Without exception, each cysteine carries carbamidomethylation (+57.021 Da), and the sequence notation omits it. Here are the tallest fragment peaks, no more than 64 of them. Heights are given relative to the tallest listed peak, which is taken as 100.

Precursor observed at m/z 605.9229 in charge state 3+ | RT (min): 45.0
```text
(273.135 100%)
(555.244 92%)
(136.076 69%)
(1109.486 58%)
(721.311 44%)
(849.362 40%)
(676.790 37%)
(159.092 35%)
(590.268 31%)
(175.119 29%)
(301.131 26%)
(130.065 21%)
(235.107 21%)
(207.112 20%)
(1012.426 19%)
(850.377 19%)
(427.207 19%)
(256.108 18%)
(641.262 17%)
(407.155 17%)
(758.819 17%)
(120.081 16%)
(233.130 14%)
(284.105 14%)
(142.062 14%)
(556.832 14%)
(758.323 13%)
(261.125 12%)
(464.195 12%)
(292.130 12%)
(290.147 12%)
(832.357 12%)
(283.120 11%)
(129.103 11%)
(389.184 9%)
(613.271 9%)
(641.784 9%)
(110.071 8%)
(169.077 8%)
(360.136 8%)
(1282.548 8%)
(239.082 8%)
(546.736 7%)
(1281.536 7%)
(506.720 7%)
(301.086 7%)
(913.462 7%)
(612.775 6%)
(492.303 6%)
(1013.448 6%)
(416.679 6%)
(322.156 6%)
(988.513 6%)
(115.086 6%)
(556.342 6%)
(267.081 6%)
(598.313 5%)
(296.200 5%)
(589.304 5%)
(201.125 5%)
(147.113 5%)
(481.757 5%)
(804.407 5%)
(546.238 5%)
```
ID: NWYAGDPYQMYHDR
Confidence: 99%
Elemental formula: C82H106N22O24S
Calculated monoisotopic mass: 1814.7471 Da
Error: -0.1 ppm
Share of listed intensity explained: 75%
Bond coverage: 11 of 13
Interpreted peaks:
y1 175.119
y2 290.147
y3 427.207
y4 590.268
y5 721.311
y6 849.362
y7 1012.426
y7^2 506.720
y8 1109.486
y8^2 555.244
y10 1281.536
y11^2 676.790
y12^2 758.323
b2 301.131
b3 464.195
y6-NH3^2 416.679
y8-H2O^2 546.238
y8-NH3^2 546.736
b2-H2O 283.120
b2-NH3 284.105
a2 273.135
int YA-CO 207.112
int PY-CO 233.130
int YA 235.107
int PY 261.125
int YQ 292.130
int PYQ 389.184
int YAGD 407.155
imm. H 110.071
imm. Y 136.076
imm. W 159.092
y12^2 iso1 758.819
y10 iso1 1282.548

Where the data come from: Organism(s): Mus musculus. Sample conditions: material: primary myoblasts; genotype: floxed control (Tnf flox); time: 2 days differentiation; extract: nuclear protein fraction. The digestion used trypsin. Peptides were fragmented with HCD and the spectra were recorded on Orbitrap Exploris 480.